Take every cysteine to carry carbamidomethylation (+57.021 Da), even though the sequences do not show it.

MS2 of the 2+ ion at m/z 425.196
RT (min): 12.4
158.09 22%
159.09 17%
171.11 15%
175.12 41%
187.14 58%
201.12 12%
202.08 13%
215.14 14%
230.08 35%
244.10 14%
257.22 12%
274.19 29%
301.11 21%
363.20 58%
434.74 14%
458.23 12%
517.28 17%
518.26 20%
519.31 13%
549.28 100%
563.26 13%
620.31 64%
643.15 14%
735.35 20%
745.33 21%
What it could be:
#1 NDAWSTR, 99%
Mods: none
Molecular formula: C35H52N12O13
Intensity explained: 58%
Backbone bonds with an ion: 5 of 6
Measured neutral mass: 848.377 Da
Stretches of unproven order: S5-T6
Matched peaks:
y1-NH3 158.09
imm. W 159.09
y1 175.12
a2 202.08
b2 230.08
b3 301.11
y3 363.20
y4 549.28
y5 620.31
y6 735.35

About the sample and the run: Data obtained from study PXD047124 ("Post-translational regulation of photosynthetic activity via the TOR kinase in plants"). The sample derives from Nicotiana benthamiana. Digestion enzyme: trypsin. Mass spectrometer: Q Exactive. Fragmentation method: HCD.